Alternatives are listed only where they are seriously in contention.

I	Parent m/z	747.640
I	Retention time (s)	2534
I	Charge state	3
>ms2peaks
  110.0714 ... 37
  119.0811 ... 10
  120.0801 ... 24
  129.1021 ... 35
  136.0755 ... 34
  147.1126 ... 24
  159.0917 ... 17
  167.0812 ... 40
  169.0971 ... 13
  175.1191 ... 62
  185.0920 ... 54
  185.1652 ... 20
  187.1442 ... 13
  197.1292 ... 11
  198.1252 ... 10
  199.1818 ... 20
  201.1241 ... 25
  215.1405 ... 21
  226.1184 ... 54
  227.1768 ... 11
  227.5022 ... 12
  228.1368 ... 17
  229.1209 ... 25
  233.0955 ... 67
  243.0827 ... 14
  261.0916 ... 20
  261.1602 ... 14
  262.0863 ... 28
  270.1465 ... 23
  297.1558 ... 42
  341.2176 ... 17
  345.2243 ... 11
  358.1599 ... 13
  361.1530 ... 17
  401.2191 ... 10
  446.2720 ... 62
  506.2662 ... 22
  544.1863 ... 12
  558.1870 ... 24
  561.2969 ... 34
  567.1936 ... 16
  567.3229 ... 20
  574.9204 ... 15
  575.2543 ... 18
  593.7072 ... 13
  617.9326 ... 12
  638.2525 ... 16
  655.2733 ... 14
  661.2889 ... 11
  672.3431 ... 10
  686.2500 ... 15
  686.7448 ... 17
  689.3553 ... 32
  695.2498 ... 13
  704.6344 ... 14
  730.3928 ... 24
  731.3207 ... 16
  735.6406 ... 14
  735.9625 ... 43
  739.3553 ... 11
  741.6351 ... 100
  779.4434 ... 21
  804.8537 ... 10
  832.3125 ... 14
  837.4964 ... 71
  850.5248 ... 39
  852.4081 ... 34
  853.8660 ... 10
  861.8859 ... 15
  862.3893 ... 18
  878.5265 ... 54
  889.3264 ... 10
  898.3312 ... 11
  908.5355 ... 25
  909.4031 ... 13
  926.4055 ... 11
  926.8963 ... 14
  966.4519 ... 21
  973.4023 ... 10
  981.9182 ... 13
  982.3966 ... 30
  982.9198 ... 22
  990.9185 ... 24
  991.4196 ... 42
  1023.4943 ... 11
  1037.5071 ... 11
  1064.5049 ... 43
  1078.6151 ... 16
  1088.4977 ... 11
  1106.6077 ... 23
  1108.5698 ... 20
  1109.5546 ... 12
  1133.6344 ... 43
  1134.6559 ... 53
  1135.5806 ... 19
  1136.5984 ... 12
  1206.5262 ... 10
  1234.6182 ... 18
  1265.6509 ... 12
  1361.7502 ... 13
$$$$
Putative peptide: EMEENFSVEAANYQDTIGR, carrying a calcium ion in place of two protons (+37.947 Da) at an undetermined site [probable, 90%]
From protein: Vimentin (VIM, P48616)
Protein's organism: Bos taurus
Peaks accounted for: 175.1191: y1 +R, 345.2243: y3 +IG, 446.2720: y4 +T, 561.2969: y5 +D, 689.3553: y6 +Q, 852.4081: y7 +Y, 966.4519: y8 +N, 1037.5071: y9 +A, 731.3207: y13²⁺, 804.8537: y14²⁺ +F, 861.8859: y15²⁺ +N, 926.4055: y16²⁺ +E, 617.9326: y16³⁺, 990.9185: y17²⁺ +E, 261.0916: b2 +EM, 672.3431: y6-NH3, 981.9182: y17-H2O²⁺, 982.3966: y17-NH3²⁺, 243.0827: b2-H2O, 233.0955: a2, 741.6351: parent-H2O³⁺, 120.0801: imm F, 136.0755: imm Y, 862.3893: y15²⁺ 13C, 991.4196: y17²⁺ 13C

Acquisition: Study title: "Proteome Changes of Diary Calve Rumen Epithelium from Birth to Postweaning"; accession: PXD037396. Species: Bos taurus. Recorded for this sample: strain: Holstein; material: rumen epithelium. Protease: trypsin. MS2 spectra: HCD, acquired on Q Exactive HF.